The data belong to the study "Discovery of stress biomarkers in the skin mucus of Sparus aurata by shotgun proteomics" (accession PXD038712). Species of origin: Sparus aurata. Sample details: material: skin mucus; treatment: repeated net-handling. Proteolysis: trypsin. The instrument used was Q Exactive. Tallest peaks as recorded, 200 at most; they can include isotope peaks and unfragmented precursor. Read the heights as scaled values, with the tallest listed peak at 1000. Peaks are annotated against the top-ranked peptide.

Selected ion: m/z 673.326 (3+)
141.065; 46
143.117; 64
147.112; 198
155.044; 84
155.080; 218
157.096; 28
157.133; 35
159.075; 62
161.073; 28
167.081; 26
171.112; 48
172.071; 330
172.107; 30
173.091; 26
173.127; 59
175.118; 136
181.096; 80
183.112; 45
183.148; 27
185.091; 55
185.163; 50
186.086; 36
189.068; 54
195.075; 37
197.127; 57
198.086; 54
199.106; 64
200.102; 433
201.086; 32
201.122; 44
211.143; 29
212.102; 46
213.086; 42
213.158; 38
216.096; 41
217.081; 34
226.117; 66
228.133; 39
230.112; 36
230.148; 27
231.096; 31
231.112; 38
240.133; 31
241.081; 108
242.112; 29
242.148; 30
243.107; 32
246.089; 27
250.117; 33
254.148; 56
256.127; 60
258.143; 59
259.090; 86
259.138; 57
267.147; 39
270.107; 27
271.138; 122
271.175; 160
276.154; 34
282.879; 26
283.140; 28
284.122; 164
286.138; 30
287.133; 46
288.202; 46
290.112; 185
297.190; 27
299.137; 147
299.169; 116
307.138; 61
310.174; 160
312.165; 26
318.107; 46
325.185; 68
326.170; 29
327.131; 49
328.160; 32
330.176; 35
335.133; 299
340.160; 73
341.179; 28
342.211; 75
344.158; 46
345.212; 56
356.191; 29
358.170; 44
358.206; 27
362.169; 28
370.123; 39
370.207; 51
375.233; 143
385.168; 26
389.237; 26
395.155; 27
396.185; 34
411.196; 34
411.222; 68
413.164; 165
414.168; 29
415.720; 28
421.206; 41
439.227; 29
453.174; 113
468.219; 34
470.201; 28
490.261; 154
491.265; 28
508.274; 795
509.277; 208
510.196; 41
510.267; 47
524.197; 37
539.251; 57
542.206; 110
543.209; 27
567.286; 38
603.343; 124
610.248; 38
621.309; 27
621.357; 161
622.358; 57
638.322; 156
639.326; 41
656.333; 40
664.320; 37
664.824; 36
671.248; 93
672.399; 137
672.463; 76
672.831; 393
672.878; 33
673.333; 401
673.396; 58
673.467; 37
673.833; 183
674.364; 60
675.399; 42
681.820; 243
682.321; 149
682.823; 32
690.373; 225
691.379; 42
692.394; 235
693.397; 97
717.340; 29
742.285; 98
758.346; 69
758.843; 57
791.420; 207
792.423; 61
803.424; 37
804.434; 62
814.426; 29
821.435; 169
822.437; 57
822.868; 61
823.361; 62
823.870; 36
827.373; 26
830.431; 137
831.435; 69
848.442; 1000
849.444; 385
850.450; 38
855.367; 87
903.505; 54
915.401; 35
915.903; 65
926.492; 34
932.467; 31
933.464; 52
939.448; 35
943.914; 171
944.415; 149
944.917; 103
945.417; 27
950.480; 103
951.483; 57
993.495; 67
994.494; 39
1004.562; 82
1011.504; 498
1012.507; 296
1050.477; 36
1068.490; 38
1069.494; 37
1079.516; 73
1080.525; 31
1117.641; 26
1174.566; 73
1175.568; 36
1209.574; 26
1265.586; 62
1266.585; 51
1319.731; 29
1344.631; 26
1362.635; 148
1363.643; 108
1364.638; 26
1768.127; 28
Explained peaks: y1 +K at 147.112, y2 +Y at 310.174, y3 +T at 411.222, y4 +P at 508.274, y5 +L at 621.357, y6 +A at 692.394, y7 +E at 821.435, y8 +E at 950.480, y9 +E at 1079.516, y11 +GE at 1265.586, y12 +P at 1362.635, y12++ at 681.820, y13++ +A at 717.340, b3 +GAA at 200.102, b4 +V at 299.169, b5 +A at 370.207, b9 at 656.333, b12 +PGE at 939.448, b13 +E at 1068.490, y4-H2O at 490.261, y5-H2O at 603.343, y7-H2O at 803.424, y8-H2O at 932.467, y12-H2O at 1344.631, b7-H2O at 510.267, b8-H2O at 567.286, b9-H2O at 638.322, b13-H2O at 1050.477, a3 at 172.107, a4 at 271.175, a5 at 342.211, GTG-H2O internal at 198.086, AGT-H2O internal at 212.102, GTG internal at 216.096, GAP internal at 226.117, VAG internal at 228.133, AGT internal at 230.112, AAV internal at 242.148, GAPG internal at 283.140, PGE internal at 284.122, AGTG internal at 287.133, PTY-H2O internal at 344.158, PTY internal at 362.169, PGEE internal at 413.164, PGEEE internal at 542.206, PGEEEE internal at 671.248, PGEE internal 13C at 414.168, y4-H2O 13C at 491.265, y4 13C at 509.277, PGEEE internal 13C at 543.209, y5 13C at 622.358, b9-H2O 13C at 639.326, y12++ 13C at 682.321, y12++ 13C2 at 682.823, y6 13C at 693.397, y7 13C at 822.437, y8 13C at 951.483, b13 13C at 1069.494, y9 13C at 1080.525, y11 13C at 1266.585, y12 13C at 1363.643, y12 13C2 at 1364.638
Top hit: GAAVAGTGAPGEEEEALPTYK (firm, 99%)
Modified residues: none
Elemental formula: C87H136N22O33
Cleavages seen: 15 of 20
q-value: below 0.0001
Protein: Vigilin (HDLBP, A0A671VJ82)
Precursor neutral mass: 2016.956 Da
Order not shown by the fragments: G1-A3, G6-G8, G11-E12